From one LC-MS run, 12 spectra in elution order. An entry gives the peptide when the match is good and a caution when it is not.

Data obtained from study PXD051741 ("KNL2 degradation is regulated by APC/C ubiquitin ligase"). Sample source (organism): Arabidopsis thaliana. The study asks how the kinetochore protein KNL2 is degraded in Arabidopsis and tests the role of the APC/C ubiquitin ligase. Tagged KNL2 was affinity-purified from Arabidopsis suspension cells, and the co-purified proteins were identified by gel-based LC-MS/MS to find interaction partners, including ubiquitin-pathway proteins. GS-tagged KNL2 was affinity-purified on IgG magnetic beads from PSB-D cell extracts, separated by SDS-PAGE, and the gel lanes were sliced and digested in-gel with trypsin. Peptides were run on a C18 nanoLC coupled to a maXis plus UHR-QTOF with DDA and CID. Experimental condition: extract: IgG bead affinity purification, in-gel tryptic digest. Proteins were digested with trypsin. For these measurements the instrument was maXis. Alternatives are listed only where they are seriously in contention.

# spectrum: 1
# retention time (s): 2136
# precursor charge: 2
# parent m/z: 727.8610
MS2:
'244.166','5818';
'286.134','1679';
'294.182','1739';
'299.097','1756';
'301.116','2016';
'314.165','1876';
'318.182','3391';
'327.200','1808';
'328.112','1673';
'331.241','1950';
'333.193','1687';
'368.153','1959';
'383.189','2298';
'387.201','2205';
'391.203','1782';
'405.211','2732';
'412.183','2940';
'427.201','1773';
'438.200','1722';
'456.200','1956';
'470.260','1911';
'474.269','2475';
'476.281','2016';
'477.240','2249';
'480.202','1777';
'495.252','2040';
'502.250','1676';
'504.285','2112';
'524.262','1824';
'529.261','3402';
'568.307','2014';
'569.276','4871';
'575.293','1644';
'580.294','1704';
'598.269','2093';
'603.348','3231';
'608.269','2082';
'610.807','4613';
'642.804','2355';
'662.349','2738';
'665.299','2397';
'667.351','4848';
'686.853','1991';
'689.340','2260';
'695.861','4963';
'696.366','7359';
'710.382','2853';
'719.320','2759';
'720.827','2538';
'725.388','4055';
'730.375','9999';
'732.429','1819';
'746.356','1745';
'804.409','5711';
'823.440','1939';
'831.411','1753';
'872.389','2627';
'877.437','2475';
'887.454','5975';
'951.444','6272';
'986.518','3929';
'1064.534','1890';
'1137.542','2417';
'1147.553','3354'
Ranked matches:
1) GLFSVM[+15.9949]HYLM[+15.9949]PK	99%
Backbone bonds with an ion: 9 of 11
Peak annotations:
y2 244.166
b3 318.182
b4-18 387.201
y3 391.203
b4 405.211
b5 504.285
y9(2+) 569.276
y5-64 603.348
y10-64(2+) 610.807
y10(2+) 642.804
y5 667.351
precursor-64(2+) 695.861
precursor-64(2+) 13C 696.366
y6 804.409
b8 951.444
y8-64 986.518
b9 1064.534
y9 1137.542

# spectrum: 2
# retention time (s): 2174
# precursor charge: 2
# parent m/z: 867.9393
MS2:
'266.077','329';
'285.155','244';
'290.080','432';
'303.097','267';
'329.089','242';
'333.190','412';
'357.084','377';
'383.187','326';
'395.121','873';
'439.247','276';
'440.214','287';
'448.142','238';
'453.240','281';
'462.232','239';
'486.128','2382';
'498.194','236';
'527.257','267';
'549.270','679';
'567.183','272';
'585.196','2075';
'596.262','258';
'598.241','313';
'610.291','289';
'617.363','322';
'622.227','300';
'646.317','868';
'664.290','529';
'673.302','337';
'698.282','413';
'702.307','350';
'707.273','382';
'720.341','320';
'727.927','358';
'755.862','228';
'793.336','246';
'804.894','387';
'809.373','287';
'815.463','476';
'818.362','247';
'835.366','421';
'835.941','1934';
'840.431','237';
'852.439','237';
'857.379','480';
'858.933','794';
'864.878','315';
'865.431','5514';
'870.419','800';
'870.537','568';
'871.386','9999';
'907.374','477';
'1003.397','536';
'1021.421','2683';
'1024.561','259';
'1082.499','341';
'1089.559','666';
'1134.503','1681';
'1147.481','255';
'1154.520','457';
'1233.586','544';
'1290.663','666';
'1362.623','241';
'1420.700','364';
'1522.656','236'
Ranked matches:
1) KWETTPM[+15.9949]DIAAQISK	60%
Peak annotations:
b4-18 527.257
y6 617.363
b5 646.317
precursor-64(2+) 835.941
precursor-18(2+) 858.933
y10 1089.559
y13 1420.700

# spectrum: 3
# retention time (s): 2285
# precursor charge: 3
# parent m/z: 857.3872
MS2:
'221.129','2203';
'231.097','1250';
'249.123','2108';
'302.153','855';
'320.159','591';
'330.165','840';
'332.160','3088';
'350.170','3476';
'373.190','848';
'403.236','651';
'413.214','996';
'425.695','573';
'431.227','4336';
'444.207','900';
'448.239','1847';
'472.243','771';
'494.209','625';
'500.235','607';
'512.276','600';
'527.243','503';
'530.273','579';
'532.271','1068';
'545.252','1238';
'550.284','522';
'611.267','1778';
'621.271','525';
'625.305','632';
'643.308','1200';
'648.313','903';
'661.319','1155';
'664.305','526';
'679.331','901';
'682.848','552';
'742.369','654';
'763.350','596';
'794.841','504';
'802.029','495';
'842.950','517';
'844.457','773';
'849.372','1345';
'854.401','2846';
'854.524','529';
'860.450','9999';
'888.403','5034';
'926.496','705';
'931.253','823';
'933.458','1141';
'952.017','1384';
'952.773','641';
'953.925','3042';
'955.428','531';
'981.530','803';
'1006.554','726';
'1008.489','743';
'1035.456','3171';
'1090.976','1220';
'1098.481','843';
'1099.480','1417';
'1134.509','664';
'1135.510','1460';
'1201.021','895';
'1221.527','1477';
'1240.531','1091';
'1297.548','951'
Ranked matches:
1) GIMAQYMPLESQPPNTSGHHM[+15.9949]DI	90%
Backbone bonds with an ion: 6 of 22 | Species: Arabidopsis thaliana
Peak annotations:
b3 302.153
y3-64 330.165
b4 373.190
int(MAQY) 494.209
y11(2+) 611.267
b6 664.305
y16(2+) 888.403
y17(2+) 953.925
y18(2+) 1035.456
y19-17(2+) 1090.976
y19(2+) 1099.480
y11 1221.527

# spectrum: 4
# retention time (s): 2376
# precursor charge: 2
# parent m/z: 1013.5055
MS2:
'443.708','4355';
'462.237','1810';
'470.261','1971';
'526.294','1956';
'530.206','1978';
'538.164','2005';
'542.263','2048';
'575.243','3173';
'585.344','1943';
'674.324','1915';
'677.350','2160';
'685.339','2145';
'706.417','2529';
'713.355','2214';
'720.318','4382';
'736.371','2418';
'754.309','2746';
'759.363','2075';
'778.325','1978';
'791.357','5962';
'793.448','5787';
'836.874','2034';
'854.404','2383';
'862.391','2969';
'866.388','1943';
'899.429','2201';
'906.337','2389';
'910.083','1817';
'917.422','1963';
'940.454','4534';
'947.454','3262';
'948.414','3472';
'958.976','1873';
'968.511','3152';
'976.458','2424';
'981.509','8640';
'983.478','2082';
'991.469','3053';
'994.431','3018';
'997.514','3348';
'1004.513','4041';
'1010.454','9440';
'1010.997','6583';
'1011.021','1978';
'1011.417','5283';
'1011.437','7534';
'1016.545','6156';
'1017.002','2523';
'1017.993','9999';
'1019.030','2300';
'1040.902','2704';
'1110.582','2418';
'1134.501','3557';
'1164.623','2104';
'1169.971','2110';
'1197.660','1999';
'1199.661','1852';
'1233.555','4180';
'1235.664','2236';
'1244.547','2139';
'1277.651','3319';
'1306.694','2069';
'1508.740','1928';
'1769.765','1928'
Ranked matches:
1) GEEKEFAAEEISSM[+15.9949]VLIK	90%
Backbone bonds with an ion: 6 of 17
Peak annotations:
y6 706.417
b6 720.318
b7 791.357
y7 793.448
b8 862.391
b17(2+) 940.454
precursor-64(2+) 981.509
precursor-18(2+) 1004.513
y10 1164.623
b11 1233.555
y11 1235.664
y12 1306.694

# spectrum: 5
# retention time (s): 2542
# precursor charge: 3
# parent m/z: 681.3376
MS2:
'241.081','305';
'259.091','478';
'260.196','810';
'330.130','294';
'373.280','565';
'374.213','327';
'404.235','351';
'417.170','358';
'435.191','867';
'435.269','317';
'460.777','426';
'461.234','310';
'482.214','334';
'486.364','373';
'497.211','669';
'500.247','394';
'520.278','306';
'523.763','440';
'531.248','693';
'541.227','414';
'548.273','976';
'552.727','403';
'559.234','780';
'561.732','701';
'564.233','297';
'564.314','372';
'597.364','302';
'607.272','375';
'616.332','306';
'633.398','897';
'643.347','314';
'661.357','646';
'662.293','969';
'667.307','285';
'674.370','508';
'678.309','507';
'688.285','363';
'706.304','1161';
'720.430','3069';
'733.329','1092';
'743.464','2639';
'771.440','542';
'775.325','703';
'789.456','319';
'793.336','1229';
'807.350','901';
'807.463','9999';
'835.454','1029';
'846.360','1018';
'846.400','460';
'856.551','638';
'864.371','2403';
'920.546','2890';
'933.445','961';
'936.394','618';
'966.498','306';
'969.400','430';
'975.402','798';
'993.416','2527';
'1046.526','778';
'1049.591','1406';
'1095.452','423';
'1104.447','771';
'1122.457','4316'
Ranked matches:
1) GEDKEFSAEEISSM[+15.9949]ILIK	99%
Backbone bonds with an ion: 12 of 17 | Species: Arabidopsis thaliana
Peak annotations:
int(EE-18) 241.081
int(EE) 259.091
y2 260.196
int(AEE) 330.130
y3 373.280
int(M[+15.9949]IL) 374.213
y7(2+) 404.235
int(ISSM[+15.9949]) 435.191
y8(2+) 460.777
y4 486.364
b9(2+) 497.211
b5-18 541.227
b10-18(2+) 552.727
b5 559.234
b10(2+) 561.732
y11-18(2+) 616.332
y5 633.398
a6 678.309
b6 706.304
y6 720.430
y7-64 743.464
b7-18 775.325
y7-18 789.456
b7 793.336
y7 807.463
b8-18 846.360
y8-64 856.551
b8 864.371
y8 920.546
b9-18 975.402
b9 993.416
y9 1049.591
b10-18 1104.447
b10 1122.457

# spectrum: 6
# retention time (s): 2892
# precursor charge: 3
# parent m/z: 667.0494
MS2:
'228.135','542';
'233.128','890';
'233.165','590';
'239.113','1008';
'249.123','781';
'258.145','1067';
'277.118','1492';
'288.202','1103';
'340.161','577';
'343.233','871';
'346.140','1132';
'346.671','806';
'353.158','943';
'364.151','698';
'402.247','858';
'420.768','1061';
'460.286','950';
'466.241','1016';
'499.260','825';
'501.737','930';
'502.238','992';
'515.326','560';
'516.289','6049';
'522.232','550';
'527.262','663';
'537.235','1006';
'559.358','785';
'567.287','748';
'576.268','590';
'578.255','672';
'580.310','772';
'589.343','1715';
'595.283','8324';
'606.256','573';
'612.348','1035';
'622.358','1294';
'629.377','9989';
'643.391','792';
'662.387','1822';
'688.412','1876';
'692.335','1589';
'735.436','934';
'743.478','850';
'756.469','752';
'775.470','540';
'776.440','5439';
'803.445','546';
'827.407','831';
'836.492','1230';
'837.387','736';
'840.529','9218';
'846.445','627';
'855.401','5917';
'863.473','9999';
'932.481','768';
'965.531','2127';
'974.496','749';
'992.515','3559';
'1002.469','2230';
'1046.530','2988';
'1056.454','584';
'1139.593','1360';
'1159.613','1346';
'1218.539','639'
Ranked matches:
1) HGPLALVDENLPIAVIATR	99%
Backbone bonds with an ion: 9 of 18 | Species: Arabidopsis thaliana
Peak annotations:
y8(2+) 420.768
y4 460.286
y5 559.358
b11(2+) 580.310
b6 589.343
b7 688.412
y7 743.478
b8 803.445
y8 840.529
b9 932.481
b10 1046.530
b11 1159.613

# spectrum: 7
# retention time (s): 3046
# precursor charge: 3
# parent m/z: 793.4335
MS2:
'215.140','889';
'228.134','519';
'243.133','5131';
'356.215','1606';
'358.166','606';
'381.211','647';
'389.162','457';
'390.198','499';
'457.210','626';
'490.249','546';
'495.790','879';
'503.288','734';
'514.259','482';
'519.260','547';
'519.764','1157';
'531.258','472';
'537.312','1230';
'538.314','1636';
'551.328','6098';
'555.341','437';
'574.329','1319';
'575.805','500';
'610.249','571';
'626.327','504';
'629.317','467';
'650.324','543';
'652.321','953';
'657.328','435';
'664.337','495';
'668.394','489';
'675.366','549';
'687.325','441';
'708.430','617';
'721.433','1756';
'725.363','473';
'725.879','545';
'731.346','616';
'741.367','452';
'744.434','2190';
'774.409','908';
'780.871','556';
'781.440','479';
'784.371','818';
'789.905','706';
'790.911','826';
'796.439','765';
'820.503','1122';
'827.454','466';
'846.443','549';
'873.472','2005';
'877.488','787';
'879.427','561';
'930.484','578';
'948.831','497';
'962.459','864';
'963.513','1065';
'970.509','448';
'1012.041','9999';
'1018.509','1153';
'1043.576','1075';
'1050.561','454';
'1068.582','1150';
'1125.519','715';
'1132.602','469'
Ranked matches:
1) IEIPANRPDLLC[+57.0215]LEGLAQSLR	90%
Backbone bonds with an ion: 8 of 20
Peak annotations:
a2 215.140
b2 243.133
b3 356.215
y4 503.288
y5 574.329
y7 744.434
b15(2+) 846.443
y8 873.472
y17(2+) 963.513
y18(2+) 1012.041
y19(2+) 1068.582

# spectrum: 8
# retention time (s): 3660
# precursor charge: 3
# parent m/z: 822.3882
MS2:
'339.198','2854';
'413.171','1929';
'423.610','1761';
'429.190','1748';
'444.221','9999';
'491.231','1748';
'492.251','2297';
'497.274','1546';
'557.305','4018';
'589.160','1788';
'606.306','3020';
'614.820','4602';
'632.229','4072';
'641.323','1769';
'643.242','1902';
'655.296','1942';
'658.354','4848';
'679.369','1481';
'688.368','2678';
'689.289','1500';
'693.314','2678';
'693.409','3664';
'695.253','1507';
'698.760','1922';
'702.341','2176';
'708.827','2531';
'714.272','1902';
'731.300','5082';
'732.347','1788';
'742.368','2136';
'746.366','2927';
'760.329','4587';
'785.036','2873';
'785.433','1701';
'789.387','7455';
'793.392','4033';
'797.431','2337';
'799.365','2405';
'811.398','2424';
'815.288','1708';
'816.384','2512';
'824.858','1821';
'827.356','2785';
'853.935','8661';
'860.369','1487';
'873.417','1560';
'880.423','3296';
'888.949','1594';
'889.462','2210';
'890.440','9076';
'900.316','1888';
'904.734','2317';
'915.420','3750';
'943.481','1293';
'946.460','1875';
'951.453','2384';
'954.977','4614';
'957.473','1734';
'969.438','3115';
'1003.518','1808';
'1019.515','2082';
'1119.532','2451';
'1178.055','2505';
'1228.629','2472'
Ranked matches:
1) GNEMAEVLMDFPQLTMTLPDGR	99%
Backbone bonds with an ion: 11 of 21
Peak annotations:
y4 444.221
y5 557.305
y11-17(2+) 606.306
y11(2+) 614.820
b6 632.229
y6-17 641.323
y6 658.354
y12(2+) 688.368
b7-17 714.272
b7 731.300
y7 789.387
y14(2+) 811.398
precursor-18(3+) 816.384
b8-17 827.356
y8-17 873.417
y8 890.440
y9 1003.518
y11 1228.629

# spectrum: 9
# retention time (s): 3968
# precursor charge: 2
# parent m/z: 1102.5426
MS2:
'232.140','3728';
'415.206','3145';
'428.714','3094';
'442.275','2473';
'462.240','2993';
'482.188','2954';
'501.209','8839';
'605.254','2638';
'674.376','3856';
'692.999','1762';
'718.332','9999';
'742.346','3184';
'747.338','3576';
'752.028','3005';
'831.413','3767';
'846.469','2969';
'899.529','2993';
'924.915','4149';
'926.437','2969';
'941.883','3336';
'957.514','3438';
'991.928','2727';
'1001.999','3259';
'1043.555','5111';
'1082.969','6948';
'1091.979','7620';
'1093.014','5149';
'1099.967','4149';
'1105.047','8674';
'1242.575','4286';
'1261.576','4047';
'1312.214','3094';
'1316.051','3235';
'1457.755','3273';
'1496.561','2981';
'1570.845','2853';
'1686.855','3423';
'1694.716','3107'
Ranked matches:
1) NSMSVDLDDLAVLILDEADR	90%
Backbone bonds with an ion: 7 of 19
Peak annotations:
b5-18 501.209
y5 605.254
y6 718.332
b7 747.338
y7 831.413
y18(2+) 1001.999
y9 1043.555
b12-18 1242.575
y13 1457.755
y14 1570.845

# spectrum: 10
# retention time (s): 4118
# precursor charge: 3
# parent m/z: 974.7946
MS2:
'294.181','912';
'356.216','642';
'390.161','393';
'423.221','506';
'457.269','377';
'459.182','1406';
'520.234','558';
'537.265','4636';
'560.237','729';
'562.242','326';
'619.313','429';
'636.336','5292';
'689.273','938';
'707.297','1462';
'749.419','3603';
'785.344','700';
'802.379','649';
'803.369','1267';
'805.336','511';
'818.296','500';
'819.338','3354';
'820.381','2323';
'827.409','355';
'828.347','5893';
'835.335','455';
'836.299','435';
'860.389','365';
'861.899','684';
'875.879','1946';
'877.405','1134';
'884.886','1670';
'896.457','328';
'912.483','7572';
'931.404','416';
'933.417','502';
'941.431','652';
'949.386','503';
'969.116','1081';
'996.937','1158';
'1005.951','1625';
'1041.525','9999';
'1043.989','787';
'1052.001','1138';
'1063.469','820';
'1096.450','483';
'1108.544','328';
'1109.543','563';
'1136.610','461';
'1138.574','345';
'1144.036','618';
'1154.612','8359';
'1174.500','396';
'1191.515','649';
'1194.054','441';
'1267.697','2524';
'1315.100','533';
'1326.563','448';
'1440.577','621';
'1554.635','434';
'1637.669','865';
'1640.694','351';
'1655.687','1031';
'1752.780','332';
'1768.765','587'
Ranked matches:
1) ATNGDTFLGGEDFDNTLLEYLVNEFK	99%
Backbone bonds with an ion: 17 of 25
Peak annotations:
y2 294.181
int(LLE) 356.216
y3 423.221
int(TLLE) 457.269
b5 459.182
y4-17 520.234
y4 537.265
b6 560.237
y5-17 619.313
y5 636.336
b7 707.297
y6 749.419
b8-18 802.379
b8 820.381
b9-17 860.389
b9 877.405
y7 912.483
precursor-17(3+) 969.116
y8 1041.525
y18(2+) 1052.001
b11 1063.469
y19(2+) 1108.544
y9-18 1136.610
y9 1154.612
y10 1267.697
b14 1440.577
b15 1554.635
b16-18 1637.669
b16 1655.687
b17 1768.765

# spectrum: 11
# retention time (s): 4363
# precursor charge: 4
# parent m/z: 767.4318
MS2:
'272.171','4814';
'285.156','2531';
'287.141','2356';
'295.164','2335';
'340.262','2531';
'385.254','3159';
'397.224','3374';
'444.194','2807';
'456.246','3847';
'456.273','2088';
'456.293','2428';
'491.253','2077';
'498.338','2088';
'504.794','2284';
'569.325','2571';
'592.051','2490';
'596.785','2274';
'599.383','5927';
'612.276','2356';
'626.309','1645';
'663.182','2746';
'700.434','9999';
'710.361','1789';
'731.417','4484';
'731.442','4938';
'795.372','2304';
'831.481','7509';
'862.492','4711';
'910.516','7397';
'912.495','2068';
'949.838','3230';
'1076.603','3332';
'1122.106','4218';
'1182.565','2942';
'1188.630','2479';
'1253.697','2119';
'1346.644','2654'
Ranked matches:
1) VQDLLLLDVTPLSLGLETAGGVMTTLIQR	60%
Peak annotations:
b4 456.246
b5 569.325
y6 731.442
y7 862.492
b8 910.516

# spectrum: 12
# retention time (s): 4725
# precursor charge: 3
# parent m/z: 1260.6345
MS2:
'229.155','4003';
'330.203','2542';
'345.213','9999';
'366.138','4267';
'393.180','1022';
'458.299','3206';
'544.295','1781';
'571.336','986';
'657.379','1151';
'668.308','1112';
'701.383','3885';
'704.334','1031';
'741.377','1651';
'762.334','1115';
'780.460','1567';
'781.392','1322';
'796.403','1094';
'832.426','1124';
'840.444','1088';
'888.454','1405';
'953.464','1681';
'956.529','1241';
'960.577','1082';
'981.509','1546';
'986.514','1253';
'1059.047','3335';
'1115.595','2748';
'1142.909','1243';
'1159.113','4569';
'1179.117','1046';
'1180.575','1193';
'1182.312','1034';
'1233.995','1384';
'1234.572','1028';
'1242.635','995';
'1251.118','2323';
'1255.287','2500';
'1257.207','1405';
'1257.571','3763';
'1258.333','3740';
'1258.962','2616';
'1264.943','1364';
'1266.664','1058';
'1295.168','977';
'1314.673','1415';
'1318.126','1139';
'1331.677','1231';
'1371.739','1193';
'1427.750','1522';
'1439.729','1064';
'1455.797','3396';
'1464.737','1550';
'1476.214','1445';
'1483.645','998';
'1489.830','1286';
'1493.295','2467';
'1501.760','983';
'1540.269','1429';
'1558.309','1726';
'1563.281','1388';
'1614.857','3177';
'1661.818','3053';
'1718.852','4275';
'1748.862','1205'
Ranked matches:
1) LGEVEYLVLDEADQM[+15.9949]LAVGFEEAVESILENLPTK	60%
Peak annotations:
y3 345.213
y4 458.299
y12(2+) 657.379
y6 701.383
y16(2+) 888.454
b11-18 1242.635
b12 1331.677
y15 1718.852